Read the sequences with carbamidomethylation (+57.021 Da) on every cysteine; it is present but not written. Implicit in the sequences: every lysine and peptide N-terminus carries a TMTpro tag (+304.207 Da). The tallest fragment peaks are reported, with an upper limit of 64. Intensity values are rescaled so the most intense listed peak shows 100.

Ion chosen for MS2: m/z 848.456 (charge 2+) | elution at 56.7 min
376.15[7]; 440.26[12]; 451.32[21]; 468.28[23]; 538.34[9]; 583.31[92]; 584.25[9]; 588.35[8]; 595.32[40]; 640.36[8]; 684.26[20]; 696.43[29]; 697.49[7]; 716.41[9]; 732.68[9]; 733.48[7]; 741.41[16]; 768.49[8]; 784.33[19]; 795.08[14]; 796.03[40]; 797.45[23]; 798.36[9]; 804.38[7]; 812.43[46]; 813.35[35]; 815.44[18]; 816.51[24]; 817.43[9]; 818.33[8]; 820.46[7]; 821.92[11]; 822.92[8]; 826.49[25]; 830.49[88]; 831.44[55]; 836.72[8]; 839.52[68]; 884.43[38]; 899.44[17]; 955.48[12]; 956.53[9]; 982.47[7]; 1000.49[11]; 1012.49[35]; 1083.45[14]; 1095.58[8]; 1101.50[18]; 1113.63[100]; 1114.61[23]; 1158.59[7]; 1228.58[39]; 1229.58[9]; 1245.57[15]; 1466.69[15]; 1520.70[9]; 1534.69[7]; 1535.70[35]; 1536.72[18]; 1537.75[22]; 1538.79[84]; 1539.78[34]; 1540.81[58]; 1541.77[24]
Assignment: YDTGASTTGSK 0.99
Mods: only the fixed ones
Formula: C60[13C]14H120N14[15N]4O26
Theoretical neutral mass: 1694.8972 Da
Protein match: Nuclear receptor corepressor 2 (NCOR2, Q9Y618)
Species: Homo sapiens
Peak annotations:
- 440.26: a1
- 451.32: y1
- 468.28: b1
- 538.34: y2
- 583.31: b2
- 584.25: b2 M+1
- 595.32: y3
- 684.26: b3
- 696.43: y4
- 697.49: y4 M+1
- 741.41: b4
- 797.45: y5
- 798.36: y5 M+1
- 812.43: b5
- 839.52: parent-H2O²⁺
- 884.43: y6
- 899.44: b6
- 955.48: y7
- 982.47: b7-H2O
- 1000.49: b7
- 1012.49: y8
- 1083.45: b8-H2O
- 1095.58: y9-H2O
- 1101.50: b8
- 1113.63: y9
- 1114.61: y9 M+1
- 1158.59: b9
- 1228.58: y10
- 1229.58: y10 M+1
- 1245.57: b10

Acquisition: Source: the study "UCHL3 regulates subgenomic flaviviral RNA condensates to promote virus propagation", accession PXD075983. The analysed material came from Homo sapiens. Experimental condition: strain: HEK293; material: streptavidin pulldown of cell lysate; extract: biotinylated proteins (BASU proximity labelling, streptavidin enrichment); mixed conditions: ZIKV sfRNA-BoxB or control RNA motif, Zika virus or mock infection. Protein digestion was performed with trypsin. MS instrument: Q Exactive HF | fragmentation: CID. The fragment scans are low resolution (about ±0.5 m/z).